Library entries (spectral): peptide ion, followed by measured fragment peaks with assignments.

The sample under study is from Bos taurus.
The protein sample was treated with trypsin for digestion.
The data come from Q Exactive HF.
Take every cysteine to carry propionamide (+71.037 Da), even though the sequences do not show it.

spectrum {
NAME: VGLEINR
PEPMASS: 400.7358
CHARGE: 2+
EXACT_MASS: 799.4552
# m/z (Th)  rel_int  Ion
56.050  13
60.477  11
70.066  127
72.081  1000  V immonium
72.086  12
74.061  25
84.045  29  E-H2O immonium
84.081  37
86.097  531  L/I immonium
87.055  14  N immonium
88.040  39
95.482  11
101.071  15
102.055  24  E immonium
104.053  44
110.071  36
112.087  16  R-NH3 immonium
120.081  33
129.102  112  a2+
136.076  87
143.118  46  int(GL-CO)
147.112  37
151.382  12
157.097  110  b2+
157.133  18
158.093  13  y1-NH3+
169.133  42
171.112  35  int(GL)
175.119  102  y1+
183.112  12
185.128  11
197.127  29
201.123  58
207.112  47
212.101  11
212.951  16
212.972  28
215.139  43  int(LE-CO)
217.137  22
229.115  12
230.836  12
235.107  25
235.144  24
243.133  41  int(LE)
270.181  21  b3+
272.135  17  y2-NH3+
272.170  16
279.155  30
289.161  37  y2+
300.154  18  int(GLE)
320.339  11
322.686  34  y5++
341.228  12
343.690  15
369.184  11
385.257  19
513.301  19
531.288  232  y4+
538.339  18
557.306  23
622.657  12
644.369  93  y5+
645.364  15
701.393  279  y6+
}
Match probability: 95%